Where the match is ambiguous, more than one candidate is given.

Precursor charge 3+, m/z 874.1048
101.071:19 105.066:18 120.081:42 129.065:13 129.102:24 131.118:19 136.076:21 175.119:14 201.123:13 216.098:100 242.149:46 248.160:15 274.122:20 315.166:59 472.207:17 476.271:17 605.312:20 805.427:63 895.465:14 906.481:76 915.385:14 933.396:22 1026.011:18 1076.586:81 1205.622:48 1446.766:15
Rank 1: SQVMDEATALQLQEGLTSIEEVTK
Assignment confidence: fairly confident
PTMs: none; Formula: C110H186N28O43S; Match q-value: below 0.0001; From protein: Plectin (Plec, Q9QXS1); Position in protein: 4044-4067; Observed mass: 2619.293 Da; Stretches of unproven order: S1-Q2, M4-A9, L10-Q11, L12-Q13, G15-L16, S18-I19, E21-V22, T23-K24
Matched peaks:
101.071 19 immonium Q
105.066 18 none
120.081 42 none
129.065 13 none
129.102 24 y1-H2O+
131.118 19 none
136.076 21 none
175.119 14 none
201.123 13 internal-SI
216.098 100 b2+
242.149 46 internal-LQ
248.160 15 y2+
274.122 20 none
315.166 59 b3+
472.207 17 none
476.271 17 y4+
605.312 20 y5+
805.427 63 y7+
895.465 14 none
906.481 76 y8+
915.385 14 b9-H2O+
933.396 22 b9+
1026.011 18 none
1076.586 81 y10+
1205.622 48 y11+
1446.766 15 y13+

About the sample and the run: Species of origin: Mus musculus. Sample conditions: material: brain lysate; extract: RNA pulldown eluate (biotin elution). Protease for the digest: trypsin. Recorded on Q Exactive HF.